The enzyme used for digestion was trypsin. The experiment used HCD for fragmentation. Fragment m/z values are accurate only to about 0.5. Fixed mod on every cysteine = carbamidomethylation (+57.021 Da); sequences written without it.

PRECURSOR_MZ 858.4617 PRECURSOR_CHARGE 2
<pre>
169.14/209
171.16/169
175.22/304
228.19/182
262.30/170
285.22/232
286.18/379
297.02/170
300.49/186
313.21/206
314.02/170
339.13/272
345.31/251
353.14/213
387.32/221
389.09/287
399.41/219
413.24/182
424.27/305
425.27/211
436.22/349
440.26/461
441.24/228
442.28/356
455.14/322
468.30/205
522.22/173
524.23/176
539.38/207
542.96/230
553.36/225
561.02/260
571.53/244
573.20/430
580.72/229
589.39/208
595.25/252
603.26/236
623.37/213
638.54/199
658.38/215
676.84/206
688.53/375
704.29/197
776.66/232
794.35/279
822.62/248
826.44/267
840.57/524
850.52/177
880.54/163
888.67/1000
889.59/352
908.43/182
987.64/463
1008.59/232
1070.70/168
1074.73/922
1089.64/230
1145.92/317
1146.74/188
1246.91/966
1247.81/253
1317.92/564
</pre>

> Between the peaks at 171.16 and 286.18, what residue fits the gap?
The difference is 115.02, which corresponds to aspartate (D), residue mass 115.03.

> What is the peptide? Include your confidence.
GLDLATASVSLVEDVAR (99%)

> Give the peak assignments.
171.16 b2+ | 175.22 y1+ | 228.19 y2-H2O+ | 286.18 b3+ | 345.31 y3+ | 399.41 b4+ | 553.36 b6-H2O+ | 571.53 b6+ | 589.39 y5+ | 688.53 y6+ | 888.67 y8+ | 889.59 y8+ M+1 | 987.64 y9+ | 1074.73 y10+ | 1145.92 y11+ | 1146.74 y11+ M+1 | 1246.91 y12+ | 1247.81 y12+ M+1 | 1317.92 y13+

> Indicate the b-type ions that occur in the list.
b2, b3, b4 and b6.

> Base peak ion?
That peak, m/z 888.67, is y8+: the last 8 residues (SLVEDVAR), charge 1+.